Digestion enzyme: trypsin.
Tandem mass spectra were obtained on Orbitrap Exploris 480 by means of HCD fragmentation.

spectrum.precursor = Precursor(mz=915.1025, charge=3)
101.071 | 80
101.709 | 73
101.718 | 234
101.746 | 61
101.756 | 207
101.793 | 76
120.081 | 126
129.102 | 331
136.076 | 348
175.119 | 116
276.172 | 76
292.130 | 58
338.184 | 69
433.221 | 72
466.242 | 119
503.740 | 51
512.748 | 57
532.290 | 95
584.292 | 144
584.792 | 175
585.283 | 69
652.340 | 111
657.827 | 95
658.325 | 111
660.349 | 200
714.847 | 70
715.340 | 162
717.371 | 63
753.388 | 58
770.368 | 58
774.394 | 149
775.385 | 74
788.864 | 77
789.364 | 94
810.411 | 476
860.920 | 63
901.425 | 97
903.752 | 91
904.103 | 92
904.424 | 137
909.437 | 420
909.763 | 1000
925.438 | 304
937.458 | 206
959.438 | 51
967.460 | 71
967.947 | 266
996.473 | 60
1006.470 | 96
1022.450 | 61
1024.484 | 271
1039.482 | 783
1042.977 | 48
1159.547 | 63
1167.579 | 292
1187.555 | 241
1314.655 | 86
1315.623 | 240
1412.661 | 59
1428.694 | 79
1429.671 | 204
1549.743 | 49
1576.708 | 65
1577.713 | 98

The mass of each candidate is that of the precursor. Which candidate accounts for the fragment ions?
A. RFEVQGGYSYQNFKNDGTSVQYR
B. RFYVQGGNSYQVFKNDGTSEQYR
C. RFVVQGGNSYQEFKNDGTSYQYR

RFEVQGGYSYQNFKNDGTSVQYR, choice A. Number of matched b and y ions: 29 for A, 3 for B and 3 for C.

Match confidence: 0.99
Peak identities:
* 909.763 = precursor-17^3+ M+1
* 1039.482 = y9
* 810.411 = y7
* 909.437 = precursor-17^3+
* 136.076 = Y immonium
* 925.438 = y8
* 1167.579 = y10
* 1024.484 = b9
* 1187.555 = b10
* 1315.623 = b11
* 937.458 = b8
* 1429.671 = b12
* 660.349 = b5
* 584.792 = y10^2+ M+1
* 715.340 = b12^2+
* 774.394 = b7
* 584.292 = y10^2+
* 120.081 = F immonium
* 466.242 = y3
* 175.119 = y1
* 658.325 = y11^2+ M+1
* 652.340 = y5
* 1577.713 = b13 M+1
* 901.425 = b15-17^2+
* 1006.470 = b9-18
* 532.290 = b4
* 657.827 = y11^2+
* 789.364 = b13^2+ M+1
* 1314.655 = y11
* 101.071 = Q immonium
* 1428.694 = y12
* 788.864 = b13^2+
* 276.172 = internal-FK
* 433.221 = b3
* 967.460 = b16^2+
* 714.847 = y12^2+
* 585.283 = b10-18^2+
* 338.184 = y2
* 1576.708 = b13
* 717.371 = b6
* 1022.450 = y9-17
* 753.388 = y6
* 292.130 = internal-YQ
* 770.368 = y13-17^2+
* 512.748 = b9^2+
* 503.740 = b9-18^2+